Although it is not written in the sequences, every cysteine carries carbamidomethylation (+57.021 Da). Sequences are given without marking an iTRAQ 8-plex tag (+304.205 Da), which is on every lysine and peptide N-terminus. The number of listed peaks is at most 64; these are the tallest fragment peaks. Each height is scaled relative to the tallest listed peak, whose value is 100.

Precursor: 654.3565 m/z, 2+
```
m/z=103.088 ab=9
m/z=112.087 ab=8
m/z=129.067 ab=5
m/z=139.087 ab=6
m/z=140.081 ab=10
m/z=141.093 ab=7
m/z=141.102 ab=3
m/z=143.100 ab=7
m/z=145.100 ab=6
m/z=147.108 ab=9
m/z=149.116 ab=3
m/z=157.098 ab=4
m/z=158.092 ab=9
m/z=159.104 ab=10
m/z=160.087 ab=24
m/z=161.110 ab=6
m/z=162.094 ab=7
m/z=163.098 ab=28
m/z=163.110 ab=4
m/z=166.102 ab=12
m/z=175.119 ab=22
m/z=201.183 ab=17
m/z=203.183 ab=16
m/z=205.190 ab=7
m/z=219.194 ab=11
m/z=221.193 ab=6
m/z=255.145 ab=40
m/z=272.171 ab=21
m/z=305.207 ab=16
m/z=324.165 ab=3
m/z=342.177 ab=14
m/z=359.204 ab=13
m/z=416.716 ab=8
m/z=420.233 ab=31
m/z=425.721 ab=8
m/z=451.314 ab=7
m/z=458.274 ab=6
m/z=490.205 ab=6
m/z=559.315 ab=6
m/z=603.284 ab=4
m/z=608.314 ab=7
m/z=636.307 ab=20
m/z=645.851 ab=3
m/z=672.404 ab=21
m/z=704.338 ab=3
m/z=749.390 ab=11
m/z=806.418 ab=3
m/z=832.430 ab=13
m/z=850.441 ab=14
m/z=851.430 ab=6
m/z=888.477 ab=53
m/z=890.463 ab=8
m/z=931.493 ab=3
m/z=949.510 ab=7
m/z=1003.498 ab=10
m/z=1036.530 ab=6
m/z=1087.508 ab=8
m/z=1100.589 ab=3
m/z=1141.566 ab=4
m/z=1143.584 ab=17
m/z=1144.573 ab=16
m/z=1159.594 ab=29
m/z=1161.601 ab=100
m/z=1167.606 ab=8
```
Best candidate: DSEITVSPR
Confidence: near certain
Elemental formula: C48[13C]7H94N15[15N]O20
Monoisotopic mass: 1306.7035 Da
Matched intensity: 40%
Cleavages seen: 7 of 8
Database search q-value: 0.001
Precursor neutral mass: 1306.698 Da
Order not fixed by the main ion series: S2-E3
Matched peaks:
y1: 175.119
y2: 272.171
y3: 359.204
y4: 458.274
y5: 559.315
y6: 672.404
y8: 888.477
b1: 420.233
b3: 636.307
b4: 749.390
b5: 850.441
b6: 949.510
b7: 1036.530
y1-NH3: 158.092
y2-NH3: 255.145
y3-NH3: 342.177
b5-H2O: 832.430
b6-H2O: 931.493
a3: 608.314
prec-NH3(2+): 645.851
R-NH3 immonium: 112.087

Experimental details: Species of origin: Microcystis aeruginosa. The sample: strain: FACHB-905; material: cells; medium: BG-11 with varied phosphorus; time: 7 days; mixed conditions: phosphorus 5.4 mg/L (2 replicates), 0.054 mg/L (3 replicates), 0 mg/L (3 replicates); fraction: SCX fraction 10. Enzymatic digestion was performed using trypsin. Spectra were recorded on Q Exactive HF using HCD fragmentation.